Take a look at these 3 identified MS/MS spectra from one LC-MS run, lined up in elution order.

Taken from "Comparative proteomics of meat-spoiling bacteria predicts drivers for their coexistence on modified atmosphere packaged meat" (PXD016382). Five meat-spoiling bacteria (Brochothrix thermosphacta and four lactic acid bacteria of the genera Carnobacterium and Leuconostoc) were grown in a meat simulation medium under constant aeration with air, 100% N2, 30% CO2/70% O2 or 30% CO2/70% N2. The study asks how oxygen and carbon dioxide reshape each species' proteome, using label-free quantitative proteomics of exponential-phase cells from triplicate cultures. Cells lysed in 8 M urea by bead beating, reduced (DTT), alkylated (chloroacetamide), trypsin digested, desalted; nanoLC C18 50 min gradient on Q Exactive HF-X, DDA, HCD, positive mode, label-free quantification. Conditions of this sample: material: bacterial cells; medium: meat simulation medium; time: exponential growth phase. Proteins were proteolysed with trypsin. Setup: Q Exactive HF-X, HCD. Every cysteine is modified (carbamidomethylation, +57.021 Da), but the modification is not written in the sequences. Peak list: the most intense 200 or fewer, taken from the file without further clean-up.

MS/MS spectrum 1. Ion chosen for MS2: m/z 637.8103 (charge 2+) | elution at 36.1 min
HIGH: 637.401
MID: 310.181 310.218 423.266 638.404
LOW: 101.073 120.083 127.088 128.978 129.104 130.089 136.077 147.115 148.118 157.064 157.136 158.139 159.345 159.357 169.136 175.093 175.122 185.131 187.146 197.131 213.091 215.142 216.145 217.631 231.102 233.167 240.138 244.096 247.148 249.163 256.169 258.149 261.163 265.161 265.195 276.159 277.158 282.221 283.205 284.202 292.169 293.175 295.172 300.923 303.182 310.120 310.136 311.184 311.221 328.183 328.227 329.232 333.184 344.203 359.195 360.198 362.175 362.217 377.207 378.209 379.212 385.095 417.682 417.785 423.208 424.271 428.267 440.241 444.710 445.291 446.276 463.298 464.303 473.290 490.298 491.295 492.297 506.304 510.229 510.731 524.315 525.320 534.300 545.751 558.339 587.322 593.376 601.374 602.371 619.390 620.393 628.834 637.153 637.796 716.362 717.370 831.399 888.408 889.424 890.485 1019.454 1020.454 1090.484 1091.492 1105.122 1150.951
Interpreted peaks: y1 at 175.122, y2 at 303.182, y3 at 440.241, y5 at 716.362, y7 at 888.408, y7^2 at 444.710, y8 at 1019.454, y8^2 at 510.229, y9 at 1090.484, y9^2 at 545.751, b2 at 185.131, b3 at 256.169, a2 at 157.136, immonium Q at 101.073, immonium F at 120.083, a2 M+1 at 158.139, y8^2 M+1 at 510.731, y5 M+1 at 717.370, y8 M+1 at 1020.454, y9 M+1 at 1091.492
Match: AIAMGDEFHQR
Probability: 90%
Precursor error: +14.7 ppm

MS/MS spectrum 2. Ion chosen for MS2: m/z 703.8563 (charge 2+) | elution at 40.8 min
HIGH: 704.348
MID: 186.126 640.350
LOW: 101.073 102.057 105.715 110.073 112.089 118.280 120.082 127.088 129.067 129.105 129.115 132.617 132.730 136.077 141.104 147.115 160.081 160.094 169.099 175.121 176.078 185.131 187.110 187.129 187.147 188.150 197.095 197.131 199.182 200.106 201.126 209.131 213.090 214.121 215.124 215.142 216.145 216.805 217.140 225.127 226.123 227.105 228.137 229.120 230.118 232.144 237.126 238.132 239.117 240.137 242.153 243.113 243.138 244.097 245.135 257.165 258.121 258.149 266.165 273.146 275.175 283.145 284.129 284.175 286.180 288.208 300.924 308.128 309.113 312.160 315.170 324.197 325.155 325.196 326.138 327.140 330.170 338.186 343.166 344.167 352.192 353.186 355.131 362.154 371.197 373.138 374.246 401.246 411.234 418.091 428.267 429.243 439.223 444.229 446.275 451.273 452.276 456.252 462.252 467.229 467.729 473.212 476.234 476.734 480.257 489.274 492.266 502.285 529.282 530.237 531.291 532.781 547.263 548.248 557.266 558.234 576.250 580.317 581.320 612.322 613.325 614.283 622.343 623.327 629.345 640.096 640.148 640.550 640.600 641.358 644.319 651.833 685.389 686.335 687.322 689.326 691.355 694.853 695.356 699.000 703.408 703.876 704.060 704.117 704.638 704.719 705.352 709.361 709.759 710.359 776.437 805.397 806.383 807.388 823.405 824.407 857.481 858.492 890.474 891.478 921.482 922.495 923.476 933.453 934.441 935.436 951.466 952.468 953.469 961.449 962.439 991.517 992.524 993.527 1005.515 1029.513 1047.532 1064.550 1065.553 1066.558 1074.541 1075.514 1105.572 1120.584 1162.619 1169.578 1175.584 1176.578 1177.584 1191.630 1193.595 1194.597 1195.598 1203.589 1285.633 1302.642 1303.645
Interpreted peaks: y1 at 175.121, y2 at 338.186, y3 at 451.273, y4 at 580.317, y5 at 709.361, y6 at 823.405, y7 at 951.466, y7^2 at 476.234, y8 at 1064.550, y8^2 at 532.781, y9 at 1193.595, b2 at 214.121, b3 at 343.166, b4 at 456.252, y5-18 at 691.355, y6-18 at 805.397, y6-17 at 806.383, y7-18 at 933.453, y7-17 at 934.441, y7-18^2 at 467.229, y8-17 at 1047.532, y9-18 at 1175.584, b2-17 at 197.095, b3-18 at 325.155, b3-17 at 326.138, b4-17 at 439.223, a2 at 186.126, a3 at 315.170, precursor-18^2 at 694.853, int. VE-28 at 201.126, int. EI-28 at 215.142, int. EI-18 at 225.127, int. VE at 229.120, int. IQ at 242.153, int. QN at 243.113, int. EI at 243.138, int. NE at 244.097, int. EIQ-18 at 353.186, int. NEE-18 at 355.131, int. EIQ at 371.197, int. NEE at 373.138, immonium Q at 101.073, immonium E at 102.057, immonium R-17 at 112.089, immonium R at 129.115, immonium Y at 136.077, a2 M+1 at 187.129, b2 M+1 at 215.124, int. EI-28 M+1 at 216.145, b3-17 M+1 at 327.140, b3 M+1 at 344.167, y3 M+1 at 452.276, y7-18^2 M+1 at 467.729, y7^2 M+1 at 476.734, y4 M+1 at 581.320, y5 M+1 at 710.359, y6-17 M+1 at 807.388, y6 M+1 at 824.407, y7-17 M+1 at 935.436, y7 M+1 at 952.468, y7 M+2 at 953.469, y8 M+1 at 1065.553, y8 M+2 at 1066.558, y9-18 M+1 at 1176.578, y9-18 M+2 at 1177.584, y9 M+1 at 1194.597, y9 M+2 at 1195.598
Match: NVEIQNEELYR
Probability: 99%
Precursor error: +10.2 ppm | Protein's organism: Carnobacterium maltaromaticum

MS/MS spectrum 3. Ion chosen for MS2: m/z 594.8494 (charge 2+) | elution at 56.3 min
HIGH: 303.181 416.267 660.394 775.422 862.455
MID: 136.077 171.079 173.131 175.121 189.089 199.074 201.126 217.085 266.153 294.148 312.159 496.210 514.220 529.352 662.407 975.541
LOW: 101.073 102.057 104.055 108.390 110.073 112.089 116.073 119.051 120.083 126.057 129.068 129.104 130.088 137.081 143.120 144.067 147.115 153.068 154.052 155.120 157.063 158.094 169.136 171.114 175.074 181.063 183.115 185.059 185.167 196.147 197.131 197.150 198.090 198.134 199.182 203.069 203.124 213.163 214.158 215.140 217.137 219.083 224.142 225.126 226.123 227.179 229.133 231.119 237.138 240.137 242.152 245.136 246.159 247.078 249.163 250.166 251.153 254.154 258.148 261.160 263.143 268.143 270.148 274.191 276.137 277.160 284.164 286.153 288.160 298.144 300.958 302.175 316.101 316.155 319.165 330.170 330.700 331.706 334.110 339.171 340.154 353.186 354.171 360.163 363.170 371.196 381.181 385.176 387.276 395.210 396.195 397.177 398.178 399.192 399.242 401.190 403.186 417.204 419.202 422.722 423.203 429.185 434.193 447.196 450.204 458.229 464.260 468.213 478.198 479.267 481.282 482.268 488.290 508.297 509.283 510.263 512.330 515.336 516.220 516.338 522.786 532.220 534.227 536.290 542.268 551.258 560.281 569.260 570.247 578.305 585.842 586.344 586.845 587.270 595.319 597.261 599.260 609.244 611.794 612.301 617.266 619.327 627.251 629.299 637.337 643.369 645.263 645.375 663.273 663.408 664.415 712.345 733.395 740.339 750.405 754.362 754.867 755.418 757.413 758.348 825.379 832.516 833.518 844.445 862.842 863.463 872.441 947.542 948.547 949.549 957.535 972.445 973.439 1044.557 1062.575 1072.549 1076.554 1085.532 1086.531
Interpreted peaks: y1 at 175.121, y2 at 274.191, y3 at 387.276, y4 at 515.336, y5 at 662.407, y7 at 832.516, y8 at 947.542, b2 at 242.152, y1-17 at 158.094, y5-17 at 645.375, b2-18 at 224.142, b2-17 at 225.126, b3-18 at 339.171, b3-17 at 340.154, b4-18 at 396.195, b4-17 at 397.177, b5-18 at 509.283, b5-17 at 510.263, a1 at 101.073, a2 at 214.158, precursor-18^2 at 585.842, immonium R-17 at 112.089, immonium F at 120.083, b4-17 M+1 at 398.178, y4 M+1 at 516.338, precursor-18^2 M+1 at 586.344, precursor-18^2 M+2 at 586.845, y5 M+1 at 663.408, y5 M+2 at 664.415, y7 M+1 at 833.518, y8 M+1 at 948.547, y8 M+2 at 949.549
Match: QIDGIFQIVR
Probability: 90%
Precursor error: +15.1 ppm | Protein's organism: Carnobacterium maltaromaticum